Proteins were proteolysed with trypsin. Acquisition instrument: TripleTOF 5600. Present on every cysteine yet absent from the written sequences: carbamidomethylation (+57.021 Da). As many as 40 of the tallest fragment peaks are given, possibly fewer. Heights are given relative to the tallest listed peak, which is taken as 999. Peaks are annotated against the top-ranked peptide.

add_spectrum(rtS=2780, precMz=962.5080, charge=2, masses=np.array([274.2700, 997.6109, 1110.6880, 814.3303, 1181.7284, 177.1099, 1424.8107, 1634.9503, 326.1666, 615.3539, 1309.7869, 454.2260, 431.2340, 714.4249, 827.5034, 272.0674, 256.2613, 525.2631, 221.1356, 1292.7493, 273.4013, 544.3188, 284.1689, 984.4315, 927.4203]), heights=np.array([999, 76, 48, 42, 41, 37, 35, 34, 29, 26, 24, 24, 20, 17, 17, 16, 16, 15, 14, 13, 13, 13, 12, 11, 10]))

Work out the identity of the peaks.
y9 (997.6109), y10 (1110.6880), b7 (814.3303), y11 (1181.7284), y13 (1424.8107), y15 (1634.9503), internal PLD (326.1666), y5 (615.3539), y12 (1309.7869), internal PLDQ (454.2260), y3 (431.2340), y6 (714.4249), y7 (827.5034), b2-18 (272.0674), internal PLDQA (525.2631), y12-17 (1292.7493), y4 (544.3188), y2 (284.1689), b9 (984.4315), b8 (927.4203)

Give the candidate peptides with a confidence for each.
(+42.01)-SCPLDQAIGLLVAIFHK
Match confidence: 99%
Other possibilities: none found

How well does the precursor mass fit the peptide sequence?
Referenced to the computed m/z of 962.5217, the error is -14.2 ppm.

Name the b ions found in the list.
b7, b8 and b9.